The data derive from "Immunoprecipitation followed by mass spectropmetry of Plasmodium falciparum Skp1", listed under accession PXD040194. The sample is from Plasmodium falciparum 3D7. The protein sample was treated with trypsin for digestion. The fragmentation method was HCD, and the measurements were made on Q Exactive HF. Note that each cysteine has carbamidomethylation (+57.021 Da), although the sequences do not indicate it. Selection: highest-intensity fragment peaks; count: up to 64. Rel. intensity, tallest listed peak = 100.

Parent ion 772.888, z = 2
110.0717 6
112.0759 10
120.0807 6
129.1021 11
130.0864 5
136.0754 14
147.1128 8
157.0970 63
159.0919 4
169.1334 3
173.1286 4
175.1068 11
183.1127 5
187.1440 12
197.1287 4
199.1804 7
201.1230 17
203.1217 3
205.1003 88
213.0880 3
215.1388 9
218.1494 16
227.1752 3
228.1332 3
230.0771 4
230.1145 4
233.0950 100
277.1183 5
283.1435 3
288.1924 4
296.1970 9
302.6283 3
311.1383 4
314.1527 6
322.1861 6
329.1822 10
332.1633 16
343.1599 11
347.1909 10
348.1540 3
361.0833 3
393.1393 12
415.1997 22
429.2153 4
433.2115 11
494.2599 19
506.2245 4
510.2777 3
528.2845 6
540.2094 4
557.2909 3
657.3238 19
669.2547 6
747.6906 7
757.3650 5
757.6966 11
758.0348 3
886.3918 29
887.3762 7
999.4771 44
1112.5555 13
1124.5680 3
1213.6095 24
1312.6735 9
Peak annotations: 147.1128 y1+, 218.1494 y2+, 347.1909 y3+, 494.2599 y4+, 657.3238 y5+, 886.3918 y7+, 999.4771 y8+, 1112.5555 y9+, 1213.6095 y10+, 1312.6735 y11+, 233.0950 b2+, 332.1633 b3+, 433.2115 b4+, 129.1021 y1-H2O+, 130.0864 y1-NH3+, 201.1230 y2-NH3+, 329.1822 y3-H2O+, 314.1527 b3-H2O+, 415.1997 b4-H2O+, 528.2845 b5-H2O+, 205.1003 a2+, 187.1440 internal TI-CO, 197.1287 internal TI-H2O, 199.1804 internal II-CO, 215.1388 internal TI, 227.1752 internal II, 228.1332 internal IN, 230.0771 internal ND, 277.1183 internal FE, 283.1435 internal YF-CO, 311.1383 internal YF, 343.1599 internal IND, 348.1540 internal FEA, 393.1393 internal NDY, 506.2245 internal INDY, 540.2094 internal NDYF, 120.0807 imm(F), 136.0754 imm(Y)
Matches:
#1 TMVTIINDYFEAK 99%
Chemical formula: C70H109N15O22S
Calculated mass: 1543.7592 Da
Bond coverage: 10 of 12
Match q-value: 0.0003
Protein: Rhoptry-associated protein 1 (PF3D7_1410400, Q8ILZ1)
Order not fixed by the main ion series: T1-M2, N7-D8